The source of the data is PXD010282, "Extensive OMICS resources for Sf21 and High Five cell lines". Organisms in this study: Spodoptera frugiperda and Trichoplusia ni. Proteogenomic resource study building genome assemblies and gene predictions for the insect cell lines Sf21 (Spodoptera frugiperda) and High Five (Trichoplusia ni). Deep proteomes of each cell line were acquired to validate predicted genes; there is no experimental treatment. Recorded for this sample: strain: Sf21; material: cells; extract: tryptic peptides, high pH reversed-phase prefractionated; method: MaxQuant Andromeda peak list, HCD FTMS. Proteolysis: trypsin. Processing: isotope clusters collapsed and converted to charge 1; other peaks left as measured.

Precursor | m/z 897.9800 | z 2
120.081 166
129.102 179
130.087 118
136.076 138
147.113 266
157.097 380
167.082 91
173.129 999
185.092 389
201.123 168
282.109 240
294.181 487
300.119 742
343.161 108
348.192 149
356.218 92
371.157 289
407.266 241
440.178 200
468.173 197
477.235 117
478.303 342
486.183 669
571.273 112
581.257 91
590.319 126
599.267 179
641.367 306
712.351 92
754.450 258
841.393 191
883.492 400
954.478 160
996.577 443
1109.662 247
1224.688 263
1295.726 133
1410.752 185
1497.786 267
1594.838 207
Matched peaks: y1 +K (147.113), y2 +F (294.181), y3 +L (407.266), y4 +A (478.303), y5 +Y (641.367), y6 +L (754.450), y7 +E (883.492), y8 +L (996.577), y9 +L (1109.662), y10 +D (1224.688), y11 +A (1295.726), y12 +D (1410.752), y13 +S (1497.786), y14 +P (1594.838), b2 +SL (201.123), b6 (571.273), y1-H2O (129.102), y1-NH3 (130.087), a2 (173.129), int(PS-CO) (157.097), int(PS-H2O) (167.082), int(PS) (185.092), int(PSD-H2O) (282.109), int(PSD) (300.119), int(LYA) (348.192), int(LLE) (356.218), int(PSDA) (371.157), int(ELYA) (477.235), int(PSDAD) (486.183), int(PSDADL) (599.267), immonium F (120.081), immonium Y (136.076)
Sequence: SLPSDADLLELYALFK, 99%
Modified residues: none; Formula: C84H131N17O26; Theoretical neutral mass: 1793.9451 Da; Precursor mass error: +0.2 ppm; Backbone bonds with an ion: 14 of 15; Neutral mass: 1793.945 Da; Order taken from the database: S1-L2